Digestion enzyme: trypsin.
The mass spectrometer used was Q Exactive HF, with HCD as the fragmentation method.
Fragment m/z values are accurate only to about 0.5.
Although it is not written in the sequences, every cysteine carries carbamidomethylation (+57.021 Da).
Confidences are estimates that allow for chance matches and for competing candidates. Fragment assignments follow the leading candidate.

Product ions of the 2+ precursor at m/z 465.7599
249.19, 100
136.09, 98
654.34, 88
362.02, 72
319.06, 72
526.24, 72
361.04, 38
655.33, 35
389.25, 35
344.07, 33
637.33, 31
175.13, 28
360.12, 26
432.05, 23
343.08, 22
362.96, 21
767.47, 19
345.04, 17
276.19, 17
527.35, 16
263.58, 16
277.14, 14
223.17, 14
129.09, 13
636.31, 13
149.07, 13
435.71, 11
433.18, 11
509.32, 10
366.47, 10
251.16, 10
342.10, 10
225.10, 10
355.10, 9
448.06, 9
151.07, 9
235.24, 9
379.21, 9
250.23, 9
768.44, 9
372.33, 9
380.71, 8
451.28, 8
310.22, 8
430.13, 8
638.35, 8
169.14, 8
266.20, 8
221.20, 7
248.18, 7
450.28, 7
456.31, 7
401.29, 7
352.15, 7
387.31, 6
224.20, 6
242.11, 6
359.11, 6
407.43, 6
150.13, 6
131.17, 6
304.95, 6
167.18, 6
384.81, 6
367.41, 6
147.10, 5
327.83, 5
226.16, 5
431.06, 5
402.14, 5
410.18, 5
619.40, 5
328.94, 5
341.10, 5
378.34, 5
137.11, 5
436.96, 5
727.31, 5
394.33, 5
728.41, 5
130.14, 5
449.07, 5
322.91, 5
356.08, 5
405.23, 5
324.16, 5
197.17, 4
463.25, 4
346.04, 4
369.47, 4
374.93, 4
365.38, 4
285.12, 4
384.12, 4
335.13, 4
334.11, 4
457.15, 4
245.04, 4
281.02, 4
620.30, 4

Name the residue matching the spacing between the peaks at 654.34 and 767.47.
Between the peaks lies a gap of 113.13, matching leucine or isoleucine (L/I), for which the residue mass is 113.08.

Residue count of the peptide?
7 residues in total.

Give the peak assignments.
y1 +R at 175.13, y2 +T at 276.19, y3 +L at 389.25, y4 +H at 526.24, y5 +Q at 654.34, y6 +I at 767.47, b2 +YI at 277.14, b3 +Q at 405.23, y4-NH3 at 509.32, y5-H2O at 636.31, a2 at 249.19, b5-H2O or y5-NH3 at 637.33, y4 13C at 527.35, y6 13C at 768.44

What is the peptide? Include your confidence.
#1 YIQHLTR 0.99

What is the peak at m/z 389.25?
At m/z 389.25 the ion is y3, which denotes the last 3 residues (LTR), charge 1+.

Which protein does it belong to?
Eukaryotic translation initiation factor 2-alpha kinase 1 (EIF2AK1, Q9BQI3), residues 559 to 565.

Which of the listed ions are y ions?
y1, y2, y3, y4, y5 and y6.